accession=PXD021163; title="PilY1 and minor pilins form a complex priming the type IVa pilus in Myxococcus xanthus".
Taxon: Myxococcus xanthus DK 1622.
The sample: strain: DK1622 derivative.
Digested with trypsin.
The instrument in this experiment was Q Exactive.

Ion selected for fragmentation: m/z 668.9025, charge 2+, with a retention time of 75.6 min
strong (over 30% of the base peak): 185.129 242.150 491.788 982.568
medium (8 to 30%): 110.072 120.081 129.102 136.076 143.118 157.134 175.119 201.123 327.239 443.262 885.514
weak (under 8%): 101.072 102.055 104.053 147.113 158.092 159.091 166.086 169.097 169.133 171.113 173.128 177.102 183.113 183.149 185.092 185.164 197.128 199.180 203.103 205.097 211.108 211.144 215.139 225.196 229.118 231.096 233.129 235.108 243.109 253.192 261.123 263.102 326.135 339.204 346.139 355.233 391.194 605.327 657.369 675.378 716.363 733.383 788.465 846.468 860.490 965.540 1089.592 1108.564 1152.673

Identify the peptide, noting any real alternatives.
ALGLPPLNTTLAR
Confidence: very strong, 99%
Next best: nothing close

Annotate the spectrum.
175.119,y(1)+ +R
675.378,y(6)+
788.465,y(7)+ +L
885.514,y(8)+ +P
443.262,y(8)++
982.568,y(9)+ +P
491.788,y(9)++
1152.673,y(11)+ +GL
185.129,b(2)+ +AL
242.150,b(3)+ +G
355.233,b(4)+ +L
158.092,y(1)-NH3+
657.369,y(6)-H2O+
965.540,y(9)-NH3+
860.490,b(9)-NH3+
157.134,a(2)+
327.239,a(4)+
143.118,internal LG-CO
171.113,internal LG
183.149,internal LP-CO
185.092,internal TT-H2O
197.128,internal TL-H2O
203.103,internal TT
211.144,internal LP
215.139,internal TL
Looks chimeric with: EVDFLQTLSER/2 at m/z 668.84, with b(2)+ 229.118, y(3)+ 391.194, y(5)+ 605.327, y(6)+ 733.383, y(7)+ 846.468, y(9)+ 1108.564